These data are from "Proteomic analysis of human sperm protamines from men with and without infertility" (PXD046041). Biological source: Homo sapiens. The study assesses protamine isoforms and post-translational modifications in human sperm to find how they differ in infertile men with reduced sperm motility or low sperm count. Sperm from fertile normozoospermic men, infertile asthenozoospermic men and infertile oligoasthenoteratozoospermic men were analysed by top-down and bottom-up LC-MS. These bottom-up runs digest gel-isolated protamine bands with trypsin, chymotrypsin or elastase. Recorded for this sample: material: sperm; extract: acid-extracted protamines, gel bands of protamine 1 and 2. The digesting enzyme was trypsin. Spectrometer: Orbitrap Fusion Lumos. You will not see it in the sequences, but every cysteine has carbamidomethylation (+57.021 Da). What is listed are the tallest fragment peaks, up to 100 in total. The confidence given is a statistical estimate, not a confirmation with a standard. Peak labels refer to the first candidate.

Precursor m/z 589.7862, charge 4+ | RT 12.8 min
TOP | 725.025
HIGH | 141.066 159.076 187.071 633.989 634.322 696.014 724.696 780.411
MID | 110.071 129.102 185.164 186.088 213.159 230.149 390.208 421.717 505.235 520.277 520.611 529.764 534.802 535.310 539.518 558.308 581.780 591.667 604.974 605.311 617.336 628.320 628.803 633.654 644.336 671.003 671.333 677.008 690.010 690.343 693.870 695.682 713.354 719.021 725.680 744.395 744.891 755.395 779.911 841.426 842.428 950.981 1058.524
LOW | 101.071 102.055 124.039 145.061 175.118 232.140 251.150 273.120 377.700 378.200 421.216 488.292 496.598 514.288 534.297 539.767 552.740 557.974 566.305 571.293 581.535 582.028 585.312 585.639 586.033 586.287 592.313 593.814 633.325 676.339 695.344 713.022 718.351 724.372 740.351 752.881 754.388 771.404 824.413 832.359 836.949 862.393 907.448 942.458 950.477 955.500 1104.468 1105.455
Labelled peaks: y1 +R = 175.118 | y2 +G = 232.140 | y4 +QK = 488.292 | y5 +E = 617.336 | y6 +H = 754.388 | y6++ = 377.700 | y7 +S = 841.426 | y7++ = 421.216 | y9++ +LL = 534.297 | y16+++ = 633.325 | b2 +GE = 187.071 | a2 = 159.076 | Imm-Q = 101.071 | Imm-E = 102.055 | Imm-H = 110.071
Sequence: GESGQSTNREQDLLSHEQKGR (0.90)
Chemical formula: C93H154N34O38 | Precursor mass error: -0.3 ppm | Intensity explained: 13% | Backbone bonds with an ion: 9 of 20 | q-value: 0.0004 | Measured neutral mass: 2355.116 Da | Stretches of unproven order: G1-E2, S3-Q5, S6-D12, Q18-K19